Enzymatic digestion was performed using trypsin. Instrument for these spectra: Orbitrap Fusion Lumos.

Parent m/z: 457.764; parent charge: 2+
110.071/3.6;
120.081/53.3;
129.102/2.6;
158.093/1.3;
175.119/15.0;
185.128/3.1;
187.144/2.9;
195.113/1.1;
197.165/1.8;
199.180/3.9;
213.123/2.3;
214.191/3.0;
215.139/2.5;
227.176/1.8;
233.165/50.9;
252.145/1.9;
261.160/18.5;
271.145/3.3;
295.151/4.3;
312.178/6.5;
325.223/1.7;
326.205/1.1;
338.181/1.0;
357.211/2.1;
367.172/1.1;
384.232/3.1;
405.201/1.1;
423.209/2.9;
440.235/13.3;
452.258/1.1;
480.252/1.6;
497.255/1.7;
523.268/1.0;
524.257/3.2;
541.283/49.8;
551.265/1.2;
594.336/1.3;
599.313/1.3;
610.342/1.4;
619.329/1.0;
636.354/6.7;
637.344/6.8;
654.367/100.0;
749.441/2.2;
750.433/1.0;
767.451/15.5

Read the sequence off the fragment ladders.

The neutral mass is 913.513 Da for the 2+ precursor at m/z 457.764.

The y series is read from the C-terminus and starts from water plus a proton (19.018):
y1 175.119: +156.101 = R
y2 312.178: +137.059 = H
y3 440.235: +128.057 = Q
y4 541.283: +101.048 = T
y5 654.367: +113.084 = L/I
y6 767.451: +113.084 = L/I
Beyond the last y ion, up to the whole peptide (MH+): 147.07 = F

Match = FLLTQHR, mass (calc.) = 913.513 Da. These steps cannot tell L from I.

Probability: 99%
Peaks accounted for: 654.367 (y5); 120.081 (imm F); 233.165 (a2); 541.283 (y4); 261.160 (b2); 767.451 (y6); 175.119 (y1); 440.235 (y3); 637.344 (y5-NH3); 636.354 (y5-H2O); 312.178 (y2); 295.151 (y2-NH3); 199.180 (int LL-CO); 110.071 (imm H); 271.145 (y4++); 524.257 (y4-NH3); 384.232 (y6++); 187.144 (int LT-CO); 423.209 (y3-NH3); 215.139 (int LT); 749.441 (y6-H2O); 227.176 (int LL); 480.252 (int LTQH); 158.093 (y1-NH3); 367.172 (int TQH); 523.268 (y4-H2O)